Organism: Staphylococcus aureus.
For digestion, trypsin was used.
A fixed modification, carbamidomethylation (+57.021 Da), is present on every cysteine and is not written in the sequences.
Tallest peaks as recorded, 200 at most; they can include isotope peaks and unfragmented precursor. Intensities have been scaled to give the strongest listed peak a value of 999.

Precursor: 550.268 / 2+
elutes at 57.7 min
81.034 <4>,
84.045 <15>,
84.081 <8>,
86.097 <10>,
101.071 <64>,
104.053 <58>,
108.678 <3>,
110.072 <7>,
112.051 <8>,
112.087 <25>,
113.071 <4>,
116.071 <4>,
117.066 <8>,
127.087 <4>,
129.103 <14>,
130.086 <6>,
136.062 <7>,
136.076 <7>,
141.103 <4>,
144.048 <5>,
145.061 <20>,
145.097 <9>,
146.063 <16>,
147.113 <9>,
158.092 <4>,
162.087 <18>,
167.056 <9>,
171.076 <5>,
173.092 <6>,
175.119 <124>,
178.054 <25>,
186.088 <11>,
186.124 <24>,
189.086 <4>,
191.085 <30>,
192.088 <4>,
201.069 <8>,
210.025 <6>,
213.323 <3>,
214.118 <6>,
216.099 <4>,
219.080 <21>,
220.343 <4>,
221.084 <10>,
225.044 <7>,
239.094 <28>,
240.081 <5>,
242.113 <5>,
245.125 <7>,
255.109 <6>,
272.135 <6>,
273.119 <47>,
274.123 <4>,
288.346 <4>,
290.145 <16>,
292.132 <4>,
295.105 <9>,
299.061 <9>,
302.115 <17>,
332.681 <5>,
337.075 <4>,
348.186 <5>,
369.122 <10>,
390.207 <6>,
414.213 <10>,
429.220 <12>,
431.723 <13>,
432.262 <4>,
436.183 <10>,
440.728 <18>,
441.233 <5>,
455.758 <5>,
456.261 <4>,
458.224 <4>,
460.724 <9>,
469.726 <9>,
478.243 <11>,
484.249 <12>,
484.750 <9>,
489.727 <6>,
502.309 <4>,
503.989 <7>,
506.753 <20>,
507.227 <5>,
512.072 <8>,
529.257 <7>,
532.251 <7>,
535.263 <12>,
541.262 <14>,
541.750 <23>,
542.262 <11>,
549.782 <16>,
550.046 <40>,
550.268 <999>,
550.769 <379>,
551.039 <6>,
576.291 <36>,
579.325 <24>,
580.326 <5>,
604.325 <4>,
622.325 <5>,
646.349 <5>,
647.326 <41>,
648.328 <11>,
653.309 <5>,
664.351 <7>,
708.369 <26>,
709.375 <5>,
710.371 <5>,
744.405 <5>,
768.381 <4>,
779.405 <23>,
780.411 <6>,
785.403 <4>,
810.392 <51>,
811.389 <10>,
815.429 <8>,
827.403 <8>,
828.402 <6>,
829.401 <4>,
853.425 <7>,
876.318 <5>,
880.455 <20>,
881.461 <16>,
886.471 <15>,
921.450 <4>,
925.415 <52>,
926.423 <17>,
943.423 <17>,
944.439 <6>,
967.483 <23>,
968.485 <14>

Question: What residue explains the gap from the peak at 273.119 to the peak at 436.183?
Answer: The residue matching the gap of 163.064 is tyrosine (Y), residue mass 163.063.

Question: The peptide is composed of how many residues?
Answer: 9 residues in total.

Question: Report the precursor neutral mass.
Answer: From (m/z − 1.00728) × 2 we get 1098.521 Da.

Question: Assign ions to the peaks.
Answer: 84.045 = Q-NH3 immonium, 101.071 = Q immonium, 112.087 = R-NH3 immonium, 117.066 = a2, 136.076 = Y immonium, 145.061 = b2, 158.092 = y1-NH3, 175.119 = y1, 245.125 = a3, 255.109 = b3-H2O, 272.135 = y2-H2O, 273.119 = b3, 274.123 = b3 iso1, 290.145 = y2, 332.681 = y5++, 414.213 = y6++, 429.220 = y3-NH3, 436.183 = b4, 469.726 = y7-NH3++, 478.243 = y7++, 506.753 = y8++, 507.227 = b5, 541.262 = precursor-H2O++, 541.750 = precursor-NH3++, 550.268 = precursor++, 550.769 = precursor++ iso1, 576.291 = y4-NH3, 646.349 = y5-H2O, 647.326 = y5-NH3, 648.328 = y5-NH3 iso1, 664.351 = y5, 810.392 = b7, 811.389 = b7 iso1, 827.403 = y6, 828.402 = y6 iso1, 829.401 = y6 iso2, 925.415 = b8, 926.423 = b8 iso1

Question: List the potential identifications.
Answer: SGQYAFRDR
Chance of being right: 0.99